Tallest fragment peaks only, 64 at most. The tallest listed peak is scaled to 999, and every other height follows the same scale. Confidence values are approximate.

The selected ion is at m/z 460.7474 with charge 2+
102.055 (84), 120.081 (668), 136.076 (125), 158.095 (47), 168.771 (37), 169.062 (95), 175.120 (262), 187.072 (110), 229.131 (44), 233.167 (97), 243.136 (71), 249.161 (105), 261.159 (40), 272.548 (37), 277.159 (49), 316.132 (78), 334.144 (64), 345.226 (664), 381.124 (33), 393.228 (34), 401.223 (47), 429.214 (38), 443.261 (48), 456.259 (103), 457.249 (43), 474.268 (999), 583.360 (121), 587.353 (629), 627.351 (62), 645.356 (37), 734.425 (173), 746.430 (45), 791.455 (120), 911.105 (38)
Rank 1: EGFLEGLR
Confidence: 99%
Close rivals: none in contention
PTMs: none
Mass error: +4.2 ppm
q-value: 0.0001
Protein: Glutamate-1-semialdehyde 2,1-aminomutase (hemL, A0A1M6L7K0)
Measured neutral mass: 919.480 Da
Peak labels: 102.055: a1 | 120.081: imm F | 158.095: y1-NH3 | 169.062: b2-H2O | 175.120: y1 | 187.072: b2 | 233.167: FL-CO internal | 243.136: LE internal | 261.159: FL internal | 316.132: b3-H2O | 334.144: b3 | 345.226: y3 | 429.214: b4-H2O | 456.259: y4-H2O | 457.249: y4-NH3 | 474.268: y4 | 587.353: y5 | 734.425: y6 | 791.455: y7

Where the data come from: The sample derives from Desulfofundulus sp. TPOSR. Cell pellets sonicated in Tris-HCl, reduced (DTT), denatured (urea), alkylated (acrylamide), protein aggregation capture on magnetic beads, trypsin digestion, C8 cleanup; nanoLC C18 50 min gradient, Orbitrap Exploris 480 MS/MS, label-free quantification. The sample was digested using trypsin. Spectra from Orbitrap Exploris 480, fragmentation method HCD.